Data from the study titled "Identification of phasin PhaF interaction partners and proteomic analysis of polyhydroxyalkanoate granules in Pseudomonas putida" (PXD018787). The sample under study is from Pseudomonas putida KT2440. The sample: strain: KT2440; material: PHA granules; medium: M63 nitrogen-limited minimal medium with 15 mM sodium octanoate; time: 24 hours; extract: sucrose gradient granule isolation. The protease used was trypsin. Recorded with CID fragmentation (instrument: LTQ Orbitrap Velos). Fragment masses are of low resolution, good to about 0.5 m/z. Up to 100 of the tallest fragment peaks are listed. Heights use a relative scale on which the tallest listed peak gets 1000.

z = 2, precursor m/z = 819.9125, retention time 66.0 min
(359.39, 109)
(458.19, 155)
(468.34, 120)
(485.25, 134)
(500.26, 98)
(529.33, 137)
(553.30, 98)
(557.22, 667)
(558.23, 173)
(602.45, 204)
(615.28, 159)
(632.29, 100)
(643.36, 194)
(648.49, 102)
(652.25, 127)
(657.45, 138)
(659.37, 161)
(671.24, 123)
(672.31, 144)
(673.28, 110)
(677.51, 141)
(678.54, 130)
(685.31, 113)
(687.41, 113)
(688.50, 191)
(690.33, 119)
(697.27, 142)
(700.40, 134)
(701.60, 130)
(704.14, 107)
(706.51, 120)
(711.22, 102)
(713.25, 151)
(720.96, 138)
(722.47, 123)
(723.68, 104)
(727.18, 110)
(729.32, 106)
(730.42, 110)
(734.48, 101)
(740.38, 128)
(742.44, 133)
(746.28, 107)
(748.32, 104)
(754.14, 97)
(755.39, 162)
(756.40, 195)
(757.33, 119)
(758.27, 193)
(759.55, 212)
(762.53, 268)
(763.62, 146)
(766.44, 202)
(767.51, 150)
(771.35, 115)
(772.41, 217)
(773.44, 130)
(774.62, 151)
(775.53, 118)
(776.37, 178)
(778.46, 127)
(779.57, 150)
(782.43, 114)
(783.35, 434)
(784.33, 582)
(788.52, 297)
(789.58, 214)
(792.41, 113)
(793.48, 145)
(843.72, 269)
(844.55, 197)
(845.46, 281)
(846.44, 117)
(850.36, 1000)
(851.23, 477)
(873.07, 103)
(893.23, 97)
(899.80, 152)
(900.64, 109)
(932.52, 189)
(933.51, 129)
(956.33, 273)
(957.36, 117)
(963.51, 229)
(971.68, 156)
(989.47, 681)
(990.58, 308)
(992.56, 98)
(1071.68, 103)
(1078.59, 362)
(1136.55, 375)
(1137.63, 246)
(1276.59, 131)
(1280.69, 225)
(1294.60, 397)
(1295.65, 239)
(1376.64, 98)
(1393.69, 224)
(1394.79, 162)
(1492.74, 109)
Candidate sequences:
  [Carbamidomethyl]-TSVGTFGSGWGWLVK (low)
Explained peaks:
| m/z | ion |
|---|---|
| 359.39 | y3 |
| 485.25 | b5-H2O |
| 602.45 | y5 |
| 632.29 | b6-H2O |
| 771.35 | y6-NH3 |
| 776.37 | b8-H2O |
| 788.52 | y6 |
| 845.46 | y7 |
| 846.44 | y7 M+1 |
| 932.52 | y8 |
| 933.51 | y8 M+1 |
| 989.47 | y9 |
| 990.58 | y9 M+1 |
| 1136.55 | y10 |
| 1137.63 | y10 M+1 |
| 1276.59 | y12-H2O |
| 1294.60 | y12 |
| 1295.65 | y12 M+1 |
| 1393.69 | y13 |
| 1394.79 | y13 M+1 |
| 1492.74 | b14 |